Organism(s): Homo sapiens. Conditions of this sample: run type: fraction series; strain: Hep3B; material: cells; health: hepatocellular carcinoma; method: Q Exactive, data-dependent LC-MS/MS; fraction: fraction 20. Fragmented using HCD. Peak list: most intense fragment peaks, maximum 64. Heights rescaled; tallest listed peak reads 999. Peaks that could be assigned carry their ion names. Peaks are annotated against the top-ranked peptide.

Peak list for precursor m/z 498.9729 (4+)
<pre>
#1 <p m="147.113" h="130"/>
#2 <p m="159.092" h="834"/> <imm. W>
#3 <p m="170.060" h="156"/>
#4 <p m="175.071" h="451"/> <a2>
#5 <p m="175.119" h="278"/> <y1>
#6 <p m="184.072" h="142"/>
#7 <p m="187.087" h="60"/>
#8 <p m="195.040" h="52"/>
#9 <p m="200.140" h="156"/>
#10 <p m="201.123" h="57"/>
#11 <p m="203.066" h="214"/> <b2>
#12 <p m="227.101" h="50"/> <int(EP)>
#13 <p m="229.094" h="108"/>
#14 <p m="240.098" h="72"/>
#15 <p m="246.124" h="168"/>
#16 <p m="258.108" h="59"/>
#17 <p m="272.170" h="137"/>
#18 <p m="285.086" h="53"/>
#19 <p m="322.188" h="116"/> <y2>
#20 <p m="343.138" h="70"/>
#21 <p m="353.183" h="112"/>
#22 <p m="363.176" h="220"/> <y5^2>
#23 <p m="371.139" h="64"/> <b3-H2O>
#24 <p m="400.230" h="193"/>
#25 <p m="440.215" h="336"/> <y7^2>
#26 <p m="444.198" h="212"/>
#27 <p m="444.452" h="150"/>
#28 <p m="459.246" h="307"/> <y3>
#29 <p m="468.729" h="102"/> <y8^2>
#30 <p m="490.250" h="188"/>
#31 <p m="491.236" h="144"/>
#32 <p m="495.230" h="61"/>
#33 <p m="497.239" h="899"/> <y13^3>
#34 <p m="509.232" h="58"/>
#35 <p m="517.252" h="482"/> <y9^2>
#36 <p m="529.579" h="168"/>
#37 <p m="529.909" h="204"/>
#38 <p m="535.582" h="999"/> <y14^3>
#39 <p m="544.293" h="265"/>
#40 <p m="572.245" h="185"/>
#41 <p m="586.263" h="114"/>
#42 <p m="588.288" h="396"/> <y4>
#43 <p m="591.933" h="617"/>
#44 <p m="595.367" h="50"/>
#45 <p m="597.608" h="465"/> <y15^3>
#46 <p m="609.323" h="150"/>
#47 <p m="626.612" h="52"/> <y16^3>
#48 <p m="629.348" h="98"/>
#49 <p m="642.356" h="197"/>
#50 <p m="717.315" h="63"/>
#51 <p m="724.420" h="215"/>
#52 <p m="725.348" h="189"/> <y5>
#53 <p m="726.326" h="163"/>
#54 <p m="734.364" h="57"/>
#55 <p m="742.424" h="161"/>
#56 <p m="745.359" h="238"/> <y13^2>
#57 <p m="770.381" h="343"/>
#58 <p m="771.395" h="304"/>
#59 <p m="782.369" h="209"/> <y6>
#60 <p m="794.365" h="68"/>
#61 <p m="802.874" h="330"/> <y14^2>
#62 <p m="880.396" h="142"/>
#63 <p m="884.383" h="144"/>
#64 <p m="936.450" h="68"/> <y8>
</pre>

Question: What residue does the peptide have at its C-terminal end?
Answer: R, that is, arginine.

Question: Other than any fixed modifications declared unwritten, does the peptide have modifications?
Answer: No.

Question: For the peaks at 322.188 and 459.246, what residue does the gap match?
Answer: They sit 137.058 apart, and that matches histidine (H) (residue mass 137.059).

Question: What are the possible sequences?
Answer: DSWDGNREPGPGHEHFR
Probability correct: 0.99
Next best: none found